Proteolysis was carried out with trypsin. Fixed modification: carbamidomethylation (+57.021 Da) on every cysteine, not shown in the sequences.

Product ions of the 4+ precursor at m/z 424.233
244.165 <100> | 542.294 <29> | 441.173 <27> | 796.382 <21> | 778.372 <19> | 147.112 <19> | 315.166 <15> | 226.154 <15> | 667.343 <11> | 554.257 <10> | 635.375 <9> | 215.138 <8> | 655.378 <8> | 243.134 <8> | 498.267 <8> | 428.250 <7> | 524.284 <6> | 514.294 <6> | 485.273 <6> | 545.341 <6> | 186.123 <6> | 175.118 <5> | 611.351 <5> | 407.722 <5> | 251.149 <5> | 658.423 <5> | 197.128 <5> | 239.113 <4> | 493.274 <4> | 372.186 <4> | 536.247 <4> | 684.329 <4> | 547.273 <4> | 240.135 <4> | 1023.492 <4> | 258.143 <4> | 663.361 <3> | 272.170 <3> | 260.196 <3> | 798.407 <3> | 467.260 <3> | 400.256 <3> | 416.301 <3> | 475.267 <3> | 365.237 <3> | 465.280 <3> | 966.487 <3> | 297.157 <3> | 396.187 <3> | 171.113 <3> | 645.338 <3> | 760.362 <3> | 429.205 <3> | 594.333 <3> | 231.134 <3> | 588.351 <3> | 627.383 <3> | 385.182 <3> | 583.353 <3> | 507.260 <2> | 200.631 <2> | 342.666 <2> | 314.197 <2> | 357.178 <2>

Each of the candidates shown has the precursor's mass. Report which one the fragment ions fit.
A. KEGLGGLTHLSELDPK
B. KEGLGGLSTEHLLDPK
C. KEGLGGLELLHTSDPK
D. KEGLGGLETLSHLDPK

Option C.

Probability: 0.99
What each peak is:
  147.112 y1
  244.165 y2
  547.273 y5
  684.329 y6
  342.666 y6²⁺
  258.143 b2
  315.166 b3
  428.250 b4
  485.273 b5
  542.294 b6
  655.378 b7
  226.154 y2-H2O
  429.205 y4-NH3
  240.135 b2-H2O
  297.157 b3-H2O
  467.260 b5-H2O
  524.284 b6-H2O
  400.256 a4
  514.294 a6
  627.383 a7
  171.113 GL internal
  215.138 LE-CO internal
  239.113 HT internal
  243.134 LE internal
  251.149 LH internal
  357.178 EGLG internal
  441.173 HTSD internal
  465.280 LLHT internal
  493.274 ELLH internal